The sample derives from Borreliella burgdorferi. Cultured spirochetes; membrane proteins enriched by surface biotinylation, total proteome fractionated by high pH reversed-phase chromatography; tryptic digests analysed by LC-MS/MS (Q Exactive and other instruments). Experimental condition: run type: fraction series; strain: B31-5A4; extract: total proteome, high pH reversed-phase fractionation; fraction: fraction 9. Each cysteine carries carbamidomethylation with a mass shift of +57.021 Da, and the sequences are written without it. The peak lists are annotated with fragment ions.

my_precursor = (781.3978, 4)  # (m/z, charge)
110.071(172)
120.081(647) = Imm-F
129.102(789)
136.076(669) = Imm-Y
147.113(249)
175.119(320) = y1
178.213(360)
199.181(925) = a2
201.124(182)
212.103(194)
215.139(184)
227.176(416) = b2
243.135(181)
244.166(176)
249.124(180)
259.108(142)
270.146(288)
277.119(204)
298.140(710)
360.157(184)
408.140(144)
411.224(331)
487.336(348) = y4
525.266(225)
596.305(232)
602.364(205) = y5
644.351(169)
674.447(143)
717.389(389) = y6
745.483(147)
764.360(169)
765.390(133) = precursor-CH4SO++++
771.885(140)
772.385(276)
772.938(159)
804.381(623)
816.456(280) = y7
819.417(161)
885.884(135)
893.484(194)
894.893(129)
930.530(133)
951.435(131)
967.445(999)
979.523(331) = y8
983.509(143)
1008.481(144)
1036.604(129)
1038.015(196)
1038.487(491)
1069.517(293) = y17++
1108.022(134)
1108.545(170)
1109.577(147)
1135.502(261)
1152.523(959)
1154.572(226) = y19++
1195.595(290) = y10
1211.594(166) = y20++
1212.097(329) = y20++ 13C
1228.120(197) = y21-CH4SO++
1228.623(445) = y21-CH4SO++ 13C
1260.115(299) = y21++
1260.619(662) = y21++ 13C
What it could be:
* IIEFTPNGIIDRYM(ox)TFSEYVDDAKIR | 0.99
Modified residues: oxidation on M14 | Molecular formula: C141H216N34O44S | Theoretical neutral mass: 3121.5430 Da | Precursor mass error: +6.1 ppm | Neutral mass: 3121.562 Da